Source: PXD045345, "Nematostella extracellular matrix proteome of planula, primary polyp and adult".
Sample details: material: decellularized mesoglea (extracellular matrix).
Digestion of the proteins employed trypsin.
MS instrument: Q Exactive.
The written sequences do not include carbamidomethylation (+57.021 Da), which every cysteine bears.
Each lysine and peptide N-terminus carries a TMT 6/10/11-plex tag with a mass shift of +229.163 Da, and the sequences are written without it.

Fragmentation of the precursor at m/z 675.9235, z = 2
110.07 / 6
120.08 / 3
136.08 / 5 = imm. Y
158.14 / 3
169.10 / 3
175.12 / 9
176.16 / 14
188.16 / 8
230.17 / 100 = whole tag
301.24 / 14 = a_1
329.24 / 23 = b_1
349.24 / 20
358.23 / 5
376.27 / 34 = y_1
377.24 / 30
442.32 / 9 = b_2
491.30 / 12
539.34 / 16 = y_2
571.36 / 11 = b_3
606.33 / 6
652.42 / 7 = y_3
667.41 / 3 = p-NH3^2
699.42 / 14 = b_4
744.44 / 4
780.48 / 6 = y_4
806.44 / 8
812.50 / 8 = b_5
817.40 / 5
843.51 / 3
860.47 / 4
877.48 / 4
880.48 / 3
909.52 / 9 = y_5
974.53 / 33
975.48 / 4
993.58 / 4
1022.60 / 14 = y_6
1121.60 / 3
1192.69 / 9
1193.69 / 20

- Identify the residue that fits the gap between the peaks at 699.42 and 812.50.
  Between the peaks lies a gap of 113.08, matching leucine or isoleucine (L/I), for which the residue mass is 113.08.

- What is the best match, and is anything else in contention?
  VIEQIYK
Estimated confidence: confident

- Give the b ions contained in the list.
  b1, b2, b3, b4 and b5.

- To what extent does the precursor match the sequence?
  Calc. m/z 675.9235, error 0.0 ppm.

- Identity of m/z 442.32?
  mz=442.32; ion=b_2; description=the first 2 residues (VI), charge 1+

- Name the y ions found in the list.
  y1, y2, y3, y4, y5 and y6.